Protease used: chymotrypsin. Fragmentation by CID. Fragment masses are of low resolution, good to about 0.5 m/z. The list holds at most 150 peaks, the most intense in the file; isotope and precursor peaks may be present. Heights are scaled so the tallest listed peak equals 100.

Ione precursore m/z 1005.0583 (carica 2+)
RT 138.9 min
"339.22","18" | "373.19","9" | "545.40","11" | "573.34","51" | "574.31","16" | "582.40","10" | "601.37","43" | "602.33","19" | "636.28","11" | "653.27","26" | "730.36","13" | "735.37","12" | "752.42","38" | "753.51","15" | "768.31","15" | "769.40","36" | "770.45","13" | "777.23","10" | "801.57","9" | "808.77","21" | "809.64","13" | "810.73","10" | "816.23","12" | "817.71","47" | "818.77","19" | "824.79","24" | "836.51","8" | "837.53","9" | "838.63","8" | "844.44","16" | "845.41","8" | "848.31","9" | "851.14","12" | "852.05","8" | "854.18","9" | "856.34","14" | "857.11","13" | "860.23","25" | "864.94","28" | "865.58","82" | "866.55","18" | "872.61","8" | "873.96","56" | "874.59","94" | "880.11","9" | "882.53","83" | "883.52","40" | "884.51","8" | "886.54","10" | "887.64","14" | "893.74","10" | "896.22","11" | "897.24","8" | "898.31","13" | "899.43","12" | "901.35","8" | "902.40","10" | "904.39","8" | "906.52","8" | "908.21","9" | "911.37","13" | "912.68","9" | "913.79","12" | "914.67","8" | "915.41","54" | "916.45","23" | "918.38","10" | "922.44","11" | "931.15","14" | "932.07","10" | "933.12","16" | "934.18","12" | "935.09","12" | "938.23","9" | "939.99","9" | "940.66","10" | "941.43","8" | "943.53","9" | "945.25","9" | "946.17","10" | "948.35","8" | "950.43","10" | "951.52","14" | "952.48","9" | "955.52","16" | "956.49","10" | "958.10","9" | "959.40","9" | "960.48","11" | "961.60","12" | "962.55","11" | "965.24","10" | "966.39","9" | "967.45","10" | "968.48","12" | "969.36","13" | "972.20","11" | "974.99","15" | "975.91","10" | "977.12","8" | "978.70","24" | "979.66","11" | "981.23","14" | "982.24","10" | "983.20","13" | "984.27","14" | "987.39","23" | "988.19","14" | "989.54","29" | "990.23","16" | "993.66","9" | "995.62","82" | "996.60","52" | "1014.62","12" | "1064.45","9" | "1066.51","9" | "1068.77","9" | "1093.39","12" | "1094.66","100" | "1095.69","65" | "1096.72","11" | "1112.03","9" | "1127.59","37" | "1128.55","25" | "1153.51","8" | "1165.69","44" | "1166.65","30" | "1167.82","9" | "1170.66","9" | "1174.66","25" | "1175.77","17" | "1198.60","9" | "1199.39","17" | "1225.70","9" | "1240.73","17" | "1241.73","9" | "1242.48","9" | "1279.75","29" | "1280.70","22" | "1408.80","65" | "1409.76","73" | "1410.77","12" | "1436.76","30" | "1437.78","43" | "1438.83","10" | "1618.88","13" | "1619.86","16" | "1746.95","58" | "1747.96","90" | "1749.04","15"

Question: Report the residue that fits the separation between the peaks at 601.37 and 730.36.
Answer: Observed 128.99, residue mass 129.04, matched to glutamate (E).

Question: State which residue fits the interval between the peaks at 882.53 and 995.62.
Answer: Here the gap is 113.09, a match for leucine or isoleucine (L/I) with its residue mass of 113.08.

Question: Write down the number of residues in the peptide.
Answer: It has 18 residues.

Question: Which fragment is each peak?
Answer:
| m/z | ion |
|---|---|
| 601.37 | y5 |
| 730.36 | y6 +E |
| 844.44 | y7 +N |
| 915.41 | y8 +A |
| 1014.62 | y9 +V |
| 1127.59 | y10 +I |
| 1240.73 | y11 +I |
| 1436.76 | y13 +PV |
| 373.19 | b3 +SRE |
| 573.34 | b5 +SL |
| 769.40 | b7 +PV |
| 882.53 | b8 +I |
| 995.62 | b9 +I |
| 1094.66 | b10 +V |
| 1165.69 | b11 +A |
| 1279.75 | b12 +N |
| 1408.80 | b13 +E |
| 1618.88 | b15 +PL |
| 1746.95 | b16 +Q |
| 873.96 | b16^2 |
| 1619.86 | y15-NH3 |
| 653.27 | b6-NH3 |
| 752.42 | b7-NH3 |
| 574.31 | b5 isotope |
| 602.33 | y5 isotope |
| 753.51 | b7-NH3 isotope |
| 770.45 | b7 isotope |
| 845.41 | y7 isotope |
| 883.52 | b8 isotope |
| 916.45 | y8 isotope |
| 1095.69 | b10 isotope |
| 1128.55 | y10 isotope |
| 1166.65 | b11 isotope |
| 1241.73 | y11 isotope |
| 1280.70 | b12 isotope |

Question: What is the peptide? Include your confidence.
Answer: SRESLPVIIVANEPLQPF (confidence 99%)

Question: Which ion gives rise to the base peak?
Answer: The ion at m/z 1094.66 is b10, corresponding to the first 10 residues (SRESLPVIIV), charge 1+.

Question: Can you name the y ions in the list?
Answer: y5, y6, y7, y8, y9, y10, y11 and y13.

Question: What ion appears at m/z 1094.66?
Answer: The ion at m/z 1094.66 is b10, corresponding to the first 10 residues (SRESLPVIIV), charge 1+.

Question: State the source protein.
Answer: Protocadherin Fat 4 (FAT4, Q6V0I7), residues 3829 to 3846.